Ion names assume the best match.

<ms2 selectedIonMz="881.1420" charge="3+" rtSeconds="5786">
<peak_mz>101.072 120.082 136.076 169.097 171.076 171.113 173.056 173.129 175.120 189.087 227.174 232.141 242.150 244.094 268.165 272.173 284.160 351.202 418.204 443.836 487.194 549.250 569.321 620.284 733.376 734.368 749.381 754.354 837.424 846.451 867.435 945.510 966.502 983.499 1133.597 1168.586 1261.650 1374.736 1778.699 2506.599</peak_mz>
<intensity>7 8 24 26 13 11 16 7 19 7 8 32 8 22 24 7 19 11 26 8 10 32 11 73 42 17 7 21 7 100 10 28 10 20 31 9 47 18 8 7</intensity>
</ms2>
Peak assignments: 169.097 int. PA, 171.076 b(2)-H2O, 171.113 int. AV, 173.056 int. GD, 175.120 y(1), 189.087 b(2), 227.174 int. IL, 232.141 y(2), 242.150 int. LGA, 244.094 int. GEG, 268.165 int. PAV, 284.160 b(3)-H2O, 418.204 y(4), 549.250 y(5), 569.321 b(6), 620.284 y(6), 733.376 y(7), 846.451 y(8), 945.510 y(9), 1133.597 y(11), 1168.586 b(12), 1261.650 y(13), 1374.736 y(14)
Proposed sequence: TSLPAVWAGGDIVLGASTVILAMGEGR
Estimated probability: 0.99
Alternative assignments: nothing close
Theoretical neutral mass: 2640.3945 Da; Error: +3.6 ppm; Bonds covered: 14 of 26; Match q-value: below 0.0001; Protein: NADPH-dependent glutamate synthase (sudA, A0A0B7GTF1); Location: 461-487

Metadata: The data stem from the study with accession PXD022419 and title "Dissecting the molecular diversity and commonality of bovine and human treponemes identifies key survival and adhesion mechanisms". Digestion of the proteins employed trypsin. The instrument in this experiment was Q Exactive.